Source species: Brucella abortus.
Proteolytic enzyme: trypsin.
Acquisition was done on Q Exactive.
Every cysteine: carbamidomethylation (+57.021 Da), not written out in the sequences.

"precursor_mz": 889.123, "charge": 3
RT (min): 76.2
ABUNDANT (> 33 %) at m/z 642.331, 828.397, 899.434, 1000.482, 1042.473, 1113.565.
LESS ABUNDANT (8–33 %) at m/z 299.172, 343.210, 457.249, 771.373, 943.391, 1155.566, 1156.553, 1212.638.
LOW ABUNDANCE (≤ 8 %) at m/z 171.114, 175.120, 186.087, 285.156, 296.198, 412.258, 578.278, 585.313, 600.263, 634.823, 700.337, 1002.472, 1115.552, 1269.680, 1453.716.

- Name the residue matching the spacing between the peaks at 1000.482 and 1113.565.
  The gap comes to 113.083. The residue that fits is leucine or isoleucine (L/I), residue mass 113.084.

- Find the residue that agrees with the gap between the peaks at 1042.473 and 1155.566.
  The interval measures 113.093 and matches leucine or isoleucine (L/I), residue mass 113.084.

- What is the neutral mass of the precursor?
  2664.347 Da. Working: subtract the proton mass 1.00728 from the m/z, then multiply by 3.

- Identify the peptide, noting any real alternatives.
  AGVDAADVDEVILGQVLTAGEGQNPAR
Chance of being right: 99%
Competing matches: none found

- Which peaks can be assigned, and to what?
  175.120 y1; 343.210 y3; 457.249 y4; 585.313 y5; 642.331 y6; 771.373 y7; 828.397 y8; 899.434 y9; 1000.482 y10; 1113.565 y11; 1212.638 y12; 600.263 b7; 943.391 b10; 1042.473 b11; 1155.566 b12; 1453.716 b15; 171.114 int(LG); 186.087 int(GQ); 285.156 int(GQV); 299.172 int(LGQ); 412.258 int(ILGQ)

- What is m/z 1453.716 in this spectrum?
  m/z 1453.716 is due to b15, that is, the first 15 residues (AGVDAADVDEVILGQ), charge 1+.

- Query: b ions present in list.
  b7, b10, b11, b12 and b15.